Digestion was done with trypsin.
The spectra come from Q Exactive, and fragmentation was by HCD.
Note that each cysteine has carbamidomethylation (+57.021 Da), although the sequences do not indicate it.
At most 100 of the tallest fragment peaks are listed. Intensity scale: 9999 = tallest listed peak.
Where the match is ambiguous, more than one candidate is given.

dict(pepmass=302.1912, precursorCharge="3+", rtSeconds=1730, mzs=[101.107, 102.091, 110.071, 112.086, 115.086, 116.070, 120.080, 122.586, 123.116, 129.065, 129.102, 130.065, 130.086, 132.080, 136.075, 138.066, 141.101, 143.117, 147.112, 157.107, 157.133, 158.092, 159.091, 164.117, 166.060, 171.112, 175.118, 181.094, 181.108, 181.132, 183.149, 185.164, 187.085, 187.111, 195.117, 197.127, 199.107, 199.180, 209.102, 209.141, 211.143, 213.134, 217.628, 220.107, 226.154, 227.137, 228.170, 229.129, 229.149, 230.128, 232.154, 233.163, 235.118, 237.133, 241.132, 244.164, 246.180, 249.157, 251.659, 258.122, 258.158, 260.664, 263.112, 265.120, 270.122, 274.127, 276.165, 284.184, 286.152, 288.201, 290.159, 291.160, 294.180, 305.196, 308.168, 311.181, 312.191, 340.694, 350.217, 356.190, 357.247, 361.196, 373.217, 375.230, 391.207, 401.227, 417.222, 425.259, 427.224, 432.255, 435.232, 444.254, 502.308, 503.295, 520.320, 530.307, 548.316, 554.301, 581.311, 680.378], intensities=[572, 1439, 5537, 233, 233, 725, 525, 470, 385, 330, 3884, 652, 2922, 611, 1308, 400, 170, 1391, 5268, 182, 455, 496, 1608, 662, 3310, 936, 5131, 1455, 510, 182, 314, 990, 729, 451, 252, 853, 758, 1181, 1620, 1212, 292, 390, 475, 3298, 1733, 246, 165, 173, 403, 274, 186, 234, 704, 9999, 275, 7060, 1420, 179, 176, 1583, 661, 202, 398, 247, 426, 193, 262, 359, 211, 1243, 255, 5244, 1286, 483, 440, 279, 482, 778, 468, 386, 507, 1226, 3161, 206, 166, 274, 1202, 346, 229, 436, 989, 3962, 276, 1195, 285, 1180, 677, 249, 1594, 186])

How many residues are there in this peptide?
8 amino acid residues.

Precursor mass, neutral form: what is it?
903.552 Da = 3 × (m/z − 1.00728).

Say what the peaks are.
y1 147.11
y2 244.16
y2(2+) 122.59
y3 357.25
b2 237.13
b4 435.23
b5 548.32
y1-18 129.10
y1-17 130.09
y2-18 226.15
y2-17 227.14
b4-18 417.22
b5-18 530.31
a2 209.14
a5 520.32
internal-PTL-18 294.18
internal-PTL 312.19
imm. K 101.11
imm. H 110.07

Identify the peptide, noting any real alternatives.
VHPTLIPK (confidence 98%)

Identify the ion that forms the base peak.
The signal at m/z 237.133 corresponds to b2, namely the first 2 residues (VH), charge 1+.